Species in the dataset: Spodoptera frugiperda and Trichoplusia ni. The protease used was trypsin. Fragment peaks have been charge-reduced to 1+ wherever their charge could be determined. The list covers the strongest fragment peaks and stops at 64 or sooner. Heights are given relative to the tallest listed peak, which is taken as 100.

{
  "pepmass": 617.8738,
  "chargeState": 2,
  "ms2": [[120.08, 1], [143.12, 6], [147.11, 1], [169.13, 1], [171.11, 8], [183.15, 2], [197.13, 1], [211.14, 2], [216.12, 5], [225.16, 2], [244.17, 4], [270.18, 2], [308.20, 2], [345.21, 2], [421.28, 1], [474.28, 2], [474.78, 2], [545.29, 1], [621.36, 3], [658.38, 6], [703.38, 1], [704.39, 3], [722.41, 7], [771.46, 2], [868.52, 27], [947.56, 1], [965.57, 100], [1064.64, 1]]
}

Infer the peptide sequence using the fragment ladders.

For the precursor at m/z 617.8738 in charge state 2+, the neutral mass is 1233.733 Da.

From a start of water plus a proton (19.018), the y ions read from the C-terminal end:
y1 147.11: +128.09 = K
y2 244.17: +97.06 = P
y3 345.21: +101.04 = T
y5 545.29: +200.08 = a mass that would fit A + E
y6 658.38: +113.09 = L/I
y7 771.46: +113.08 = L/I
y8 868.52: +97.06 = P
y9 965.57: +97.05 = P
y10 1064.64: +99.07 = V
Mass difference, last y ion to MH+: 170.10 = a mass that would fit A + V, or G + L/I

b ladder, read from the N-terminal end, beginning with a proton (1.007):
b2 171.11: +170.10 = a mass that would fit A + V, or G + L/I
b3 270.18: +99.07 = V

That gives <170.10>VPPLL<200.08>TPK; these steps do not settle the rest. Each L may be isoleucine.

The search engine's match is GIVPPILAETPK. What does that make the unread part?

170.10 = GI (calculated 170.106)
200.08 = AE (calculated 200.080)
Calculated mass 1233.733 Da; observed 1233.733 Da.

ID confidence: near certain
Annotated peaks: {"a2": 143.12, "y1": 147.11, "int(VP-CO)": 169.13, "b2": 171.11, "int(PI-CO)": 183.15, "int(VP)": 197.13, "int(PI)": 211.14, "y2": 244.17, "b3": 270.18, "int(PPI)": 308.20, "y3": 345.21, "int(PPIL)": 421.28, "y9-H2O(2+)": 474.28, "y9-H2O(2+) 13C": 474.78, "y5": 545.29, "int(PPILAE)": 621.36, "y6": 658.38, "y7": 771.46, "y8": 868.52, "y9-H2O": 947.56, "y9": 965.57, "y10": 1064.64}